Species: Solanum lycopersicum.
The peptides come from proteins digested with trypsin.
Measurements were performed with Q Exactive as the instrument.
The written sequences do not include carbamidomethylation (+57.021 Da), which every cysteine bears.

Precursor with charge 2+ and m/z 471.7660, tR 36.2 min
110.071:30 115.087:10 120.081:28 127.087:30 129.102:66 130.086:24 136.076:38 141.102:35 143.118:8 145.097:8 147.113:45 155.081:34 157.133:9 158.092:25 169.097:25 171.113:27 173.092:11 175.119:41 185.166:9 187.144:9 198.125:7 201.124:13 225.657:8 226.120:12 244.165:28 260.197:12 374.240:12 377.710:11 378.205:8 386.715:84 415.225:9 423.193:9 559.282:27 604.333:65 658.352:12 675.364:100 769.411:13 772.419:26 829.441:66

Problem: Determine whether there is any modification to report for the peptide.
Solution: No modifications to list.

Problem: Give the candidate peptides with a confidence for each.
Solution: IGPATENLK (almost certain, 99%)

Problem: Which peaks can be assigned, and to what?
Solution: 127.087 internal GP-CO, 129.102 y1-H2O, 130.086 y1-NH3, 141.102 internal PA-CO, 143.118 a2, 145.097 internal AT-CO, 147.113 y1, 155.081 internal GP, 169.097 internal PA, 171.113 b2, 173.092 internal AT, 226.120 internal GPA, 260.197 y2, 374.240 y3, 377.710 y7-H2O^2+, 378.205 y7-NH3^2+, 386.715 y7^2+, 415.225 y8^2+, 604.333 y5, 675.364 y6, 772.419 y7, 829.441 y8